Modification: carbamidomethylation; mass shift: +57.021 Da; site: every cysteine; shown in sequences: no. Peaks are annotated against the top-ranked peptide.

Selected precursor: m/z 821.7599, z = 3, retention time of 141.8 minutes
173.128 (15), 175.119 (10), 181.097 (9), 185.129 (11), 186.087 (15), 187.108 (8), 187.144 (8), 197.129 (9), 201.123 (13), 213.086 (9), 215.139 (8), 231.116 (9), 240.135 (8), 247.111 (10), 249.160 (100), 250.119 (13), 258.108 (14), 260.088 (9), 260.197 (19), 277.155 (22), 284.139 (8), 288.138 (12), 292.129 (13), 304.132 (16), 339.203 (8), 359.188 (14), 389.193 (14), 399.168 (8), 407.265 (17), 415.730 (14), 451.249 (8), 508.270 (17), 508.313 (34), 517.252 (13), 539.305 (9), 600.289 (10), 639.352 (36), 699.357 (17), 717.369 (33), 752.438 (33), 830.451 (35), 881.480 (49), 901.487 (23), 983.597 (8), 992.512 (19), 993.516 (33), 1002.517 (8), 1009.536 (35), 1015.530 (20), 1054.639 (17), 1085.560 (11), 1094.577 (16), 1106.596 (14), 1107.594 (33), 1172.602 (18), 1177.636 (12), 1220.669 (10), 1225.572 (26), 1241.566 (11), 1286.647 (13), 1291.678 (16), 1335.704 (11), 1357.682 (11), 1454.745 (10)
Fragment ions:
260.20,y2+
407.27,y3+
508.31,y4+
639.35,y5+
752.44,y6+
881.48,y7+
1009.54,y8+
1172.60,y9+
1286.65,y10+
1357.68,y11+
277.16,b2+
993.52,b9+
1106.60,b10+
1177.64,b11+
1291.68,b12+
1454.75,b13+
992.51,y8-NH3+
1085.56,y19-NH3++
249.16,a2+
173.13,int. TV-CO
185.13,int. LA
186.09,int. AN
201.12,int. TV
258.11,int. QE
292.13,int. YQ
389.19,int. PGPH
517.25,int. PGPHQ
Best candidate: YLPGPHQTVLANYQEIMTFLK (firm, 99%)
Theoretical neutral mass: 2462.2668 Da
Precursor error: -3.6 ppm
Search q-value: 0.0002
Protein: Cytochrome P450 2J2 (A0A8C4HJK8)
Neutral mass: 2462.258 Da
Residues whose order the peaks leave open: Y1-L2, P3-V9, L20-K21

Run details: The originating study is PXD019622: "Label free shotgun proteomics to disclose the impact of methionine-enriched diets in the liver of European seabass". Derived from Dicentrarchus labrax. Recorded for this sample: material: liver; time: 85 days of feeding. Protease used: trypsin. Source instrument: Q Exactive.